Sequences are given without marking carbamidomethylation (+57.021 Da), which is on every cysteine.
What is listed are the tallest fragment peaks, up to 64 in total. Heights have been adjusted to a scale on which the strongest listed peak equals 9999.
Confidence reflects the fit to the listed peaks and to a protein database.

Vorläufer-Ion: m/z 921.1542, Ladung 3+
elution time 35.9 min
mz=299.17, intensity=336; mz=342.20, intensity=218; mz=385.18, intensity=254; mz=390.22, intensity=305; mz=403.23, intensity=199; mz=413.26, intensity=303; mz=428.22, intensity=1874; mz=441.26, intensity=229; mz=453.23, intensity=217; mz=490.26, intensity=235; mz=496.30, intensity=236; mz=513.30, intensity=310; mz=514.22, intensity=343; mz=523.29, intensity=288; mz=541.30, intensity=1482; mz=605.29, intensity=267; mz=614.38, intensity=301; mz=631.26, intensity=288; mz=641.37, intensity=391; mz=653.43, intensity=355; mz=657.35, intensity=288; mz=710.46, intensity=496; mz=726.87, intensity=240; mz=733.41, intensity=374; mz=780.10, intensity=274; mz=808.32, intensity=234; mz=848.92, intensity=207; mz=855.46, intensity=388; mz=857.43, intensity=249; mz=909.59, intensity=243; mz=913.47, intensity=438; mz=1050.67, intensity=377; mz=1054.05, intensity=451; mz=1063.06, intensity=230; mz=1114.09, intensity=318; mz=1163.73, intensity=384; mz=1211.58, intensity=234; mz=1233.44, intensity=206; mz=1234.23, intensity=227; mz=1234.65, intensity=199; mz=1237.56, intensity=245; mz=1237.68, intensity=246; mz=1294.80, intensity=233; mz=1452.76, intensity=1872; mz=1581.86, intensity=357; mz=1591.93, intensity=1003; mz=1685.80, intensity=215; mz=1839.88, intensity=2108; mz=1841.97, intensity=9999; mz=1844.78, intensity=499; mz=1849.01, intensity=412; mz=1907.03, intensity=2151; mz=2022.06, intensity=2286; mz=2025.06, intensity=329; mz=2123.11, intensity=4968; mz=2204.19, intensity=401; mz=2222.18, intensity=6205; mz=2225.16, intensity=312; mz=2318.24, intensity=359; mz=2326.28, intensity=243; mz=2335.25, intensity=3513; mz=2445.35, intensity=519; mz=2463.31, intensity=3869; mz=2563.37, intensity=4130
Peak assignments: no assignments
Peptide candidates: none found
Precursor neutral mass: 2760.441 Da

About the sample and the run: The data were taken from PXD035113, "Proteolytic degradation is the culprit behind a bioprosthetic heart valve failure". Source organism: Homo sapiens. The protein sample was treated with trypsin for digestion. The instrument used was maXis.